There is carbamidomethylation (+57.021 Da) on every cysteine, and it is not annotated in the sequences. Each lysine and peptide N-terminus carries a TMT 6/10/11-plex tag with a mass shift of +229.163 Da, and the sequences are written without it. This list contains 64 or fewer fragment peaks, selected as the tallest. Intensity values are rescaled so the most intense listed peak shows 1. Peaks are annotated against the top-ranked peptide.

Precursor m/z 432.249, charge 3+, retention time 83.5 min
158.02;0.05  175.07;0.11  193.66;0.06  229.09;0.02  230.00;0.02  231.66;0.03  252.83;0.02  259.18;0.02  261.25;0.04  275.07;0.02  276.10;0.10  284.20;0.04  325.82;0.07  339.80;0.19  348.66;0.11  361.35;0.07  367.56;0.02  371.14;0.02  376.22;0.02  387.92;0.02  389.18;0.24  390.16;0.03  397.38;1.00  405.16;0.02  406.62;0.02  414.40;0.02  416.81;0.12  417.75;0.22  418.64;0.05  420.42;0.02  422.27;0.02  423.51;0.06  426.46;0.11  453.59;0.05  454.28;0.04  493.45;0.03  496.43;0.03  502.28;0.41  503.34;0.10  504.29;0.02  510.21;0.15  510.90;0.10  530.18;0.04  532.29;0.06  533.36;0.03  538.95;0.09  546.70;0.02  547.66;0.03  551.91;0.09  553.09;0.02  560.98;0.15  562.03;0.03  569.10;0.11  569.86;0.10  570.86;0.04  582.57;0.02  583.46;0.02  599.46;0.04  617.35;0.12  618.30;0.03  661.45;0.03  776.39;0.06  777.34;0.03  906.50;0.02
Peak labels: y1-NH3+ 158.02, y1+ 175.07, y2+ 276.10, b3++ 339.80, y3+ 389.18, y3+ isotope 390.16, b4++ 397.38, parent-H2O+++ 426.46, y4+ 502.28, y4+ isotope 503.34, b6++ 510.21, b2-NH3+ 532.29, b2-NH3+ isotope 533.36, b7-H2O++ 551.91, b7++ 560.98, y5+ 617.35, y5+ isotope 618.30, b5+ 906.50
Leading candidate: RYEDLLTR
How sure: almost certain
Chemical formula: C54[13C]4H96N15[15N]O17 | Theoretical neutral mass: 1293.7244 Da | Share of listed intensity explained: 59% | Bond coverage: 5 of 7 | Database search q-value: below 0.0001 | Protein match: Growth/differentiation factor 15 (GDF15, Q99988) | Protein's organism: Homo sapiens

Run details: Material from Homo sapiens was analysed. Enzyme used for proteolysis: trypsin. Measured on Orbitrap Fusion (CID). Expect fragment mass errors of up to 0.5 m/z.